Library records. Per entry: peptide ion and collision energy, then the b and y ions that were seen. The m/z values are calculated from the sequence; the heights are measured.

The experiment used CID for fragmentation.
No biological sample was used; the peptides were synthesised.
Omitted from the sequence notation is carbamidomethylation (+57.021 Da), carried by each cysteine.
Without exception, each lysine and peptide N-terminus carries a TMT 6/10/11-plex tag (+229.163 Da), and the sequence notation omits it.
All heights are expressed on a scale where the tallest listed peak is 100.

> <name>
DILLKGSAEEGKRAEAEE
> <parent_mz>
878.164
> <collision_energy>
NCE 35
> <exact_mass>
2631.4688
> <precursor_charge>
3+
Peak m/z,Height,label
345.1971,56,b1
458.2812,25,b2
521.3572,19,b5++
531.2931,3,y7++
549.8680,9,b6++
559.8038,75,y8++
571.3653,34,b3
593.3840,22,b7++
624.3251,53,y9++
628.9026,12,b8++
684.4493,25,b4
688.8464,12,y10++
693.4238,34,b9++
704.3210,19,y6
724.3649,12,y11++
757.9451,53,b10++
767.8810,16,y12++
786.4559,47,b11++
796.3917,62,y13++
965.0848,16,b12++
975.0206,25,y14++
1031.5626,44,y15++
1041.7073,28,b5
1043.1354,16,b13++
1061.5789,6,y7
1078.6539,9,b14++
1088.1047,44,y16++
1098.7288,9,b6
1118.6003,44,y8
1143.1753,9,b15++
1144.6467,100,y17++
1185.7607,6,b7
1243.2151,3,b17++
1247.6429,16,y9
1256.7979,6,b8
1376.6855,6,y10
1385.8405,25,b9
1447.7227,6,y11
1514.8831,16,b10
1534.7546,6,y12
1591.7761,12,y13

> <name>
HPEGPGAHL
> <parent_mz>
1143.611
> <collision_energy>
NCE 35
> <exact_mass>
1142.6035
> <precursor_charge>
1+
Peak m/z,Height,label
367.2291,6,b1
494.2722,5,y5
551.2936,17,y6
593.3245,19,b3
650.3459,8,b4
680.3362,3,y7
777.3890,100,y8
804.4202,3,b6
875.4573,19,b7
1012.5162,27,b8

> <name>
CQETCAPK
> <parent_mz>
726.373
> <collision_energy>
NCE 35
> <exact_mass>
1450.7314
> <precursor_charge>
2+
Peak m/z,Height,label
352.7018,1,y4++
376.2757,18,y1
390.2009,23,b1
473.3285,100,y2
518.2595,15,b2
531.7762,1,y7++
544.3656,21,y3
647.3020,61,b3
704.3962,56,y4
748.3497,15,b4
805.4440,47,y5
908.3804,44,b5
934.4865,17,y6
979.4175,68,b6
1062.5452,19,y7
1076.4702,1,b7

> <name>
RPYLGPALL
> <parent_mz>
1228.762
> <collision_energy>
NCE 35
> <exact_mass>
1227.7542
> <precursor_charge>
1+
Peak m/z,Height,label
386.2713,37,b1
413.2758,7,y4
470.2973,7,y5
483.3241,1,b2
583.3813,6,y6
646.3874,17,b3
746.4447,3,y7
759.4715,34,b4
816.4929,40,b5
843.4974,84,y8
913.5457,6,b6
984.5828,42,b7
1097.6669,100,b8

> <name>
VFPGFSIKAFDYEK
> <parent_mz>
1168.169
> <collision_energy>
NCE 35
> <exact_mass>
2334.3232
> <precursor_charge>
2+
Peak m/z,Height,label
329.2386,5,b1
376.2757,15,y1
476.3070,25,b2
505.3183,6,y2
573.3598,1,b3
630.3813,3,b4
667.9155,6,b8++
668.3817,80,y3
679.8896,3,y7++
703.4340,2,b9++
736.4317,3,y8++
776.9683,1,b10++
777.4497,7,b5
779.9477,7,y9++
783.4086,12,y4
834.4817,41,b11++
853.4819,5,y10++
864.4817,8,b6
881.9926,7,y11++
916.0134,5,b12++
930.4770,85,y5
977.5658,8,b7
980.5347,17,b13++
1001.5141,22,y6
1004.0532,90,y13++
1334.8236,19,b8
1358.7720,18,y7
1405.8608,13,b9
1471.8561,7,y8
1552.9292,11,b10
1558.8881,17,y9
1667.9562,100,b11
1705.9565,6,y10
1762.9780,8,y11
1831.0194,5,b12
1860.0308,70,y12
1960.0620,15,b13

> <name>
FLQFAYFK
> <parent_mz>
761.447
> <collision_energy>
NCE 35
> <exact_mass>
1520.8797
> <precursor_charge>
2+
Peak m/z,Height,label
376.2757,44,y1
377.2386,56,b1
490.3227,53,b2
523.3442,64,y2
618.3813,100,b3
686.4075,66,y3
757.4446,11,y4
765.4497,16,b4
836.4868,57,b5
904.5130,74,y5
999.5501,42,b6
1032.5715,50,y6
1145.6556,57,y7
1146.6185,47,b7

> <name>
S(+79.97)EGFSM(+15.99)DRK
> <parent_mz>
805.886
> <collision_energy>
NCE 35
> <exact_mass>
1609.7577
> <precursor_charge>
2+
Peak m/z,Height,label
376.2757,22,y1
397.1686,7,b1
514.7734,6,y6++
526.2112,8,b2
532.3768,100,y2
543.2842,12,y7++
583.2326,3,b3
607.8055,9,y8++
618.2519,8,b8++
647.4038,8,y3
730.3010,9,b4
794.4392,3,y4
817.3331,2,b5
881.4712,8,y5
1028.5397,3,y6
1079.3954,43,b7
1085.5610,21,y7
1214.6036,10,y8
1235.4965,4,b8

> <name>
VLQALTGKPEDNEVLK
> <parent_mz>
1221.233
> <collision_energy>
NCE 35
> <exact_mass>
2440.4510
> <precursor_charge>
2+
Peak m/z,Height,label
376.2757,10,y1
442.3227,7,b2
489.3598,8,y2
570.3813,19,b3
588.4282,7,y3
635.4184,2,b8++
641.4184,20,b4
683.9448,1,b9++
717.4708,2,y4
748.4661,2,b10++
754.5024,22,b5
765.4506,1,y9++
793.9614,7,y10++
805.9796,9,b11++
831.5137,63,y5
844.4852,5,y11++
855.5501,17,b6
863.0010,4,b12++
901.0272,4,y12++
912.5716,6,b7
927.5223,8,b13++
936.5458,6,y13++
946.5406,12,y6
977.0565,11,b14++
1000.5751,4,y14++
1033.5985,15,b15++
1057.1171,15,y15++
1075.5833,1,y7
1172.6360,100,y8
1269.8295,80,b8
1495.9248,12,b10
1529.8939,9,y9
1586.9154,32,y10
1610.9518,75,b11
1687.9630,29,y11
1724.9948,4,b12
1801.0471,12,y12
1854.0374,10,b13
1872.0842,9,y13
1953.1057,12,b14
2000.1428,1,y14

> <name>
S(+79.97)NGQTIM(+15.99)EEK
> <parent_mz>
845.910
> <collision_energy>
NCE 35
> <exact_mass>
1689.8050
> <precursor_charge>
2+
Peak m/z,Height,label
376.2757,3,y1
397.1686,1,b1
505.3183,3,y2
562.2969,8,y7++
568.2330,3,b3
634.3609,2,y3
696.2916,2,b4
781.3963,7,y4
797.3392,100,b5
995.5281,2,y6
1294.6510,2,y9

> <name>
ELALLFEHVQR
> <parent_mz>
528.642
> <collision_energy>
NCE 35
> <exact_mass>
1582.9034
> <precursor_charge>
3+
Peak m/z,Height,label
175.1190,7,y1
270.1561,28,y4++
303.1775,19,y2
334.6774,6,y5++
359.2128,2,b1
402.2459,40,y3
408.2116,45,y6++
464.7536,26,y7++
472.2969,9,b2
521.2957,4,y8++
539.3049,62,y4
543.3340,36,b3
591.8397,44,b8++
613.3562,3,y10++
641.3738,20,b9++
656.4180,100,b4
668.3475,52,y5
705.4031,20,b10++
769.5021,80,b5
815.4158,52,y6
916.5705,12,b6
928.4999,7,y7
1045.6132,14,b7

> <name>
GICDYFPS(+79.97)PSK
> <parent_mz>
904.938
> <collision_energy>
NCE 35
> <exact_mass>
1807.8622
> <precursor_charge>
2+
Peak m/z,Height,label
287.1917,2,b1
376.2757,27,y1
400.2757,7,b2
463.3078,6,y2
486.2437,1,y6++
560.3605,98,y3
625.2888,2,y8++
675.3333,69,b4
705.3041,2,y9++
727.3589,19,y4
761.8462,5,y10++
824.4117,61,y5
838.3967,29,b5
971.4800,5,y6
985.4651,100,b6
1082.5178,3,b7
1134.5433,18,y7
1249.5703,4,y8
1409.6010,2,y9
1433.6010,3,b10
1522.6851,1,y10

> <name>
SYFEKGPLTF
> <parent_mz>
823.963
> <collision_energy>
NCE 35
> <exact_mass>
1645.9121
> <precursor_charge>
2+
Peak m/z,Height,label
267.1339,1,y2
317.2022,7,b1
477.2708,2,y4
480.2656,10,b2
534.2922,2,y5
557.3209,31,b5++
585.8316,31,b6++
627.3340,16,b3
634.3580,22,b7++
690.9000,100,b8++
741.4238,65,b9++
756.3766,31,b4
891.5501,28,y6
1020.5927,13,y7
1113.6345,12,b5
1167.6611,14,y8
1170.6559,11,b6
1330.7245,10,y9
1380.7927,1,b8